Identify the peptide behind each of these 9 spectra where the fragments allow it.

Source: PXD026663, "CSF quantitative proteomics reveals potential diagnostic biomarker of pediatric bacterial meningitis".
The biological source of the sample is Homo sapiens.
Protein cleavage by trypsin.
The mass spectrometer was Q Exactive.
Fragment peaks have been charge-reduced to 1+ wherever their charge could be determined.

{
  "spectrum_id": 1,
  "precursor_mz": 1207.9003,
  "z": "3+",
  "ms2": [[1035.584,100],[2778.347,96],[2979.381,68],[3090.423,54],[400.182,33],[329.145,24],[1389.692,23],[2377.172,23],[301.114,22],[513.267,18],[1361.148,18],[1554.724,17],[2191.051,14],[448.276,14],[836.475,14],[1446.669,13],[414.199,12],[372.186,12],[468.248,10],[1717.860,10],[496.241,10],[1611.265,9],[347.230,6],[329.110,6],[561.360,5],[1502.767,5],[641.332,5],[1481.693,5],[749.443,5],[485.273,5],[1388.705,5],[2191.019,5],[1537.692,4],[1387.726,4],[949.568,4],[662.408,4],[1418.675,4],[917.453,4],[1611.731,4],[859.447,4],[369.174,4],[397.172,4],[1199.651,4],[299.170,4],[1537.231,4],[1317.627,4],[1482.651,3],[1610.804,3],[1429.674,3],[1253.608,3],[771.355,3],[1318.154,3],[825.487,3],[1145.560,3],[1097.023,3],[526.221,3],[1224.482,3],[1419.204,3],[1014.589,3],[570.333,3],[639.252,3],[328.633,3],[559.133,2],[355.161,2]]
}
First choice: VDNALQ[Deamidated]SGNSQESVTEQDSKDSTYSLSSTLTLSK via the M+1 peak
Chance of being right: 90%
Molecular formula: C148H242N40O65 | Bond coverage: 22 of 33
Peak assignments:
299.170 int. NAL
301.114 int. DNA
329.145 b3
347.230 y3
372.186 a4
400.182 b4
414.199 int. DNAL
448.276 y4
485.273 a5
496.241 b5-NH3
513.267 b5
561.360 y5
662.408 y6
749.443 y7
836.475 y8
859.447 y16^2
949.568 y9
1145.560 y21^2
1199.651 y11
1253.608 y23^2
1317.627 y24^2
1361.148 y25^2
1387.726 y13
1446.669 y27^2
1481.693 y28-NH3^2
1502.767 y14
1554.724 y29^2
1611.265 y30^2
1717.860 y16
2191.051 y20
2377.172 y22
2979.381 y28
3090.423 y29-H2O

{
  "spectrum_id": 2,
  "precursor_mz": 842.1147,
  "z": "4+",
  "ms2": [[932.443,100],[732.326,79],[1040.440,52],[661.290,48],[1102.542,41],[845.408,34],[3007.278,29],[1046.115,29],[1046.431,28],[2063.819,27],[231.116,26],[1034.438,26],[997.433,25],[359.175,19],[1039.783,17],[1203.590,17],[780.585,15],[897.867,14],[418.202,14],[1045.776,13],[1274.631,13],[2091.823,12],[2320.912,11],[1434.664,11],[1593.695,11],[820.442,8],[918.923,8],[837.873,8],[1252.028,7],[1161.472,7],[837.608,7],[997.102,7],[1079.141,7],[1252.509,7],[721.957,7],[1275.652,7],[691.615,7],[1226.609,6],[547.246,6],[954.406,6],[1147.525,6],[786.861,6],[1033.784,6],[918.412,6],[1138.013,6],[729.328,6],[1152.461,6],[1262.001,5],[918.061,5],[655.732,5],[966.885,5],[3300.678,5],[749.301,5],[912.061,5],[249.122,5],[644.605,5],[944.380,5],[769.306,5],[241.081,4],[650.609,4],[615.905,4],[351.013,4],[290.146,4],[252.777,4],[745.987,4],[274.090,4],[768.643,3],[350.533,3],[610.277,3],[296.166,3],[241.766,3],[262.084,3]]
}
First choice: MVQEQC[Carbamidomethyl]C[Carbamidomethyl]HSQLEELHC[Carbamidomethyl]ATGISLANEQDR and a sodium ion in place of a proton (+21.982 Da), position not fixed by the fragments
Chance of being right: 90%
Peak assignments:
231.116 b2
290.146 y2
359.175 b3
418.202 y3
547.246 y4
644.605 b15^3
661.290 y5
732.326 y6
837.608 prec-H2O^4
845.408 y7
897.867 b14^2
918.412 y16^2
932.443 y8
1045.776 y26^3
1046.115 y26^3 13C
1102.542 y10
1138.013 y20-H2O^2
1152.461 b19-NH3^2
1203.590 y11
1252.028 b21-H2O^2
1252.509 b21-NH3^2
1274.631 y12
1434.664 y13
2063.819 a16
2091.823 b16
2320.912 b19
3007.278 y25

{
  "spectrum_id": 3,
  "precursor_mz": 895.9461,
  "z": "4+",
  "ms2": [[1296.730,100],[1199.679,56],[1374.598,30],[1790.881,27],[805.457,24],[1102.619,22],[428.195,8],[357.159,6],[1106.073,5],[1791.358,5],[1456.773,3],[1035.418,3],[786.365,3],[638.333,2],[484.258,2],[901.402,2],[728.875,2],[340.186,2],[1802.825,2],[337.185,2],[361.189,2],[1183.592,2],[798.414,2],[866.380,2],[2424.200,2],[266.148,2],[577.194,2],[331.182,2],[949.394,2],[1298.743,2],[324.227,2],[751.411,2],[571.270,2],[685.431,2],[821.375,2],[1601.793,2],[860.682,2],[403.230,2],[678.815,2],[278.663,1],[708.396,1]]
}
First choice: [Carbamidomethyl]-C[Carbamidomethyl]TEEGKWSPELPVC[Carbamidomethyl]APIIC[Carbamidomethyl]PPPSIPTFATLR
Chance of being right: 10%
Alternative assignments: C[Carbamidomethyl]TEEGK[Carbamidomethyl]WSPELPVC[Carbamidomethyl]APIIC[Carbamidomethyl]PPPSIPTFATLR (10%); C[Carbamidomethyl]TE[Carbamidomethyl]EGKWSPELPVC[Carbamidomethyl]APIIC[Carbamidomethyl]PPPSIPTFATLR (5%); C[Carbamidomethyl]TEE[Carbamidomethyl]GKWSPELPVC[Carbamidomethyl]APIIC[Carbamidomethyl]PPPSIPTFATLR (5%)
Same sequence; the site is what is uncertain.
Peak assignments, taking the likeliest candidate:
324.227 int. PII
340.186 int. PEL
357.159 int. PVC[Carbamidomethyl]
403.230 y7^2
428.195 int. PVC[Carbamidomethyl]A
484.258 int. PIIC[Carbamidomethyl]
577.194 b4
638.333 int. PVC[Carbamidomethyl]API
708.396 y6
728.875 y13^2
805.457 y7
901.402 b15^2
1035.418 b8
1102.619 y10
1199.679 y11
1296.730 y12
1374.598 b11
1456.773 y13
1790.881 prec^2

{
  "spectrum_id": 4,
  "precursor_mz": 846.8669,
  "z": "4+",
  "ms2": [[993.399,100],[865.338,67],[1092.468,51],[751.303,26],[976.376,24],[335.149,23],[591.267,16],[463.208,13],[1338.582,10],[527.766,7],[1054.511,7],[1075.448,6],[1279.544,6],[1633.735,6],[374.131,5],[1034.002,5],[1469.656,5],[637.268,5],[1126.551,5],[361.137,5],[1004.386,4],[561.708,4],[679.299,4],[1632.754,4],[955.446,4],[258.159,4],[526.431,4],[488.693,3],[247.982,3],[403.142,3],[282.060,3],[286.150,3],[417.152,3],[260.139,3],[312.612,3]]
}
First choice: LSSQC[Carbamidomethyl]LHQN[Deamidated]GETLYNSGDTWVQNC[Carbamidomethyl]QQC[Carbamidomethyl]R
Chance of being right: 45%
Alternative assignments: LSSQ[Deamidated]C[Carbamidomethyl]LHQNGETLYNSGDTWVQNC[Carbamidomethyl]QQC[Carbamidomethyl]R (25%); LSSQC[Carbamidomethyl]LHQ[Deamidated]NGETLYNSGDTWVQNC[Carbamidomethyl]QQC[Carbamidomethyl]R (10%)
Same sequence; the site is what is uncertain.
Peak assignments, taking the likeliest candidate:
335.149 y2
361.137 int. SGDT
374.131 int. NSGD
403.142 int. QNC[Carbamidomethyl]
417.152 int. C[Carbamidomethyl]QQ
463.208 y3
488.693 y7-NH3^2
591.267 y4
751.303 y5
865.338 y6
976.376 y7-NH3
993.399 y7
1075.448 y8-NH3
1092.468 y8
1338.582 b12-H2O
1469.656 b13
1632.754 b14

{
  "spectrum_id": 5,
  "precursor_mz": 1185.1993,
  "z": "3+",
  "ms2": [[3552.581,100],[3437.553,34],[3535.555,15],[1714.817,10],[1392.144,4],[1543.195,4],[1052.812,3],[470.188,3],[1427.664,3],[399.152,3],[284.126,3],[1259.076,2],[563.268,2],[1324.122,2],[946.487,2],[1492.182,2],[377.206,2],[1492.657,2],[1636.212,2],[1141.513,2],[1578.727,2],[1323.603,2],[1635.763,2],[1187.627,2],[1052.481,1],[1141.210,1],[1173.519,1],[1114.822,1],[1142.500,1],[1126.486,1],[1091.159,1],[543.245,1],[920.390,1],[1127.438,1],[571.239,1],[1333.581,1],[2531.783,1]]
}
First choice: not identified

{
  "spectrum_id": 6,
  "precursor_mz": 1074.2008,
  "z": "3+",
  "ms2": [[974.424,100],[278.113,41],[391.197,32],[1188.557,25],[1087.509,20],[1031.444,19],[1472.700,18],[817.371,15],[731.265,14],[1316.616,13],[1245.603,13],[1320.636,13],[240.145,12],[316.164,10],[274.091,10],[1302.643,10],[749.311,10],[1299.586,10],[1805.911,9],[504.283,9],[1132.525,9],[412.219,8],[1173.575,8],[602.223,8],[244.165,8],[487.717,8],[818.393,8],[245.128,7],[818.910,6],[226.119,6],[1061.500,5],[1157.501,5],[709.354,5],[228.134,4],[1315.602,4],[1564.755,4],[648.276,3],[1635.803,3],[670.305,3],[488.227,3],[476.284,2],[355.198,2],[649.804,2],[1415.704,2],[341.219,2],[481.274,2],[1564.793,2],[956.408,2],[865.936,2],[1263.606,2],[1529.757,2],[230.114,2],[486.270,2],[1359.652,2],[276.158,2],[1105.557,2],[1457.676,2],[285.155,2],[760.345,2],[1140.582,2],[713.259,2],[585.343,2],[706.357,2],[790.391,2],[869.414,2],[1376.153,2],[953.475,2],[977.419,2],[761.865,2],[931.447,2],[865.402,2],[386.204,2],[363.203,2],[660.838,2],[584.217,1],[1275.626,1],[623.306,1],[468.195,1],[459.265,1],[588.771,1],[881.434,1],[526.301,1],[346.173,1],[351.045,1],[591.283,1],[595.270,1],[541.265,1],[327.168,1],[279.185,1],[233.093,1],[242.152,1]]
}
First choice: YNILPEK[Carbamidomethyl]EEFPFALGVQTLPQTC[Carbamidomethyl]DEPK
Chance of being right: 25%
Alternative assignments: YNILPE[Carbamidomethyl]KEEFPFALGVQTLPQTC[Carbamidomethyl]DEPK (15%); YNILPEKE[Carbamidomethyl]EFPFALGVQTLPQTC[Carbamidomethyl]DEPK (15%); YNILPEKEE[Carbamidomethyl]FPFALGVQTLPQTC[Carbamidomethyl]DEPK (15%)
Same sequence; the site is what is uncertain.
Peak assignments, taking the likeliest candidate:
226.119 int. PQ
228.134 int. NI
230.114 int. QT
242.152 int. ALG
244.165 y2
245.128 int. FP
278.113 b2
285.155 int. GVQ
316.164 int. PFA
327.168 int. PQT
341.219 int. NIL
355.198 y3-H2O
363.203 a3
386.204 int. GVQT
391.197 b3
412.219 int. PEK[Carbamidomethyl]
476.284 a4
486.270 b4-H2O
487.717 y8^2
488.227 y4
504.283 b4
541.265 int. PEK[Carbamidomethyl]E
585.343 int. PFALGV
602.223 int. PQTC[Carbamidomethyl]D
648.276 y5
649.804 y11-H2O^2
660.838 b10^2
670.305 int. PEK[Carbamidomethyl]EE
709.354 b11^2
731.265 int. PQTC[Carbamidomethyl]DE
749.311 y6
817.371 int. PEK[Carbamidomethyl]EEF
818.393 b13^2
865.936 b14-H2O^2
956.408 y8-H2O
974.424 y8
1087.509 y9
1173.575 b9
1188.557 y10
1299.586 y11-NH3
1302.643 b10-H2O
1316.616 y11
1320.636 b10
1415.704 y12
1472.700 y13
1564.755 b12
1635.803 b13
1805.911 b15

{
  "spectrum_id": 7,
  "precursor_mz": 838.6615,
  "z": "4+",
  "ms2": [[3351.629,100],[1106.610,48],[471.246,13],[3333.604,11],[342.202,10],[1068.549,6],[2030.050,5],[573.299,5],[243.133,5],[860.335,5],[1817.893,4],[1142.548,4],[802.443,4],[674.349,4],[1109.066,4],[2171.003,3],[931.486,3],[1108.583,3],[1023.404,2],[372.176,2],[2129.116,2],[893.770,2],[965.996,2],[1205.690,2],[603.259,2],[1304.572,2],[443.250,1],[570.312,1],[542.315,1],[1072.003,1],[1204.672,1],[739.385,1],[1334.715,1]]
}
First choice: unknown

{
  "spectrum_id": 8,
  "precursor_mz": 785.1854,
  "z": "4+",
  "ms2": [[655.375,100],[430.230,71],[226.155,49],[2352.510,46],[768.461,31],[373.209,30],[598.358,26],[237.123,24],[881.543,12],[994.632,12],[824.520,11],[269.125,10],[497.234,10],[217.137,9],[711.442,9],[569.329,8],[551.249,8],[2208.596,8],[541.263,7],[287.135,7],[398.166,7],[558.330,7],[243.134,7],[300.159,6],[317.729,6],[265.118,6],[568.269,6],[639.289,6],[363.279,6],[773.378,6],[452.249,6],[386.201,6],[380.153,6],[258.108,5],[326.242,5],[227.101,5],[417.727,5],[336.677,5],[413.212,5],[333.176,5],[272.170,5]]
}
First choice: VAEGTQVLELPFKGDDITMVLILPKPE[Carbamidomethyl]K
Chance of being right: 25%
Alternative assignments: VAEGTQVLELPFKGDDITMVLILPK[Carbamidomethyl]PEK (10%)
Same sequence; the site is what is uncertain.
Peak assignments, taking the likeliest candidate:
226.155 int. PK
243.134 int. LE
258.108 int. AEG
269.125 int. GTQ-H2O
287.135 int. GTQ
300.159 b3
326.242 int. VLI
333.176 y2
386.201 int. GTQV
430.230 y3
558.330 y4
568.269 b6-H2O
655.375 y5
768.461 y6
881.543 y7
994.632 y8

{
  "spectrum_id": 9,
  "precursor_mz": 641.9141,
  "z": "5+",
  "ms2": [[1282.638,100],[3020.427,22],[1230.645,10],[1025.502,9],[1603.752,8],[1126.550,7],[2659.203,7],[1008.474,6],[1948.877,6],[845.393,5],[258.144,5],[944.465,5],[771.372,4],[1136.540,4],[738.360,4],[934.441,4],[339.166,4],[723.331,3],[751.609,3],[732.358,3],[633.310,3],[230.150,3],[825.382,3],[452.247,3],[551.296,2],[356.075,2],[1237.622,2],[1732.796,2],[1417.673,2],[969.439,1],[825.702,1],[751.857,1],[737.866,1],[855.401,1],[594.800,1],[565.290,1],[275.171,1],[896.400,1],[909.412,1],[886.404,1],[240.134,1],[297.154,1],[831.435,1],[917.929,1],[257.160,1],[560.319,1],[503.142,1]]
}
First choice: GKWERPFEVKDTEEEDFH[Carbamidomethyl]VDQVTTVK
Chance of being right: 25%
Alternative assignments: GKWERPFEVKDTEEEDFHVD[Carbamidomethyl]QVTTVK (5%)
Same sequence; the site is what is uncertain.
Peak assignments, taking the likeliest candidate:
565.290 b9^2
737.866 y12^2
1230.645 y10
1417.673 y23^2
1603.752 y13
1732.796 y14
1948.877 y16
2659.203 b21
3020.427 y24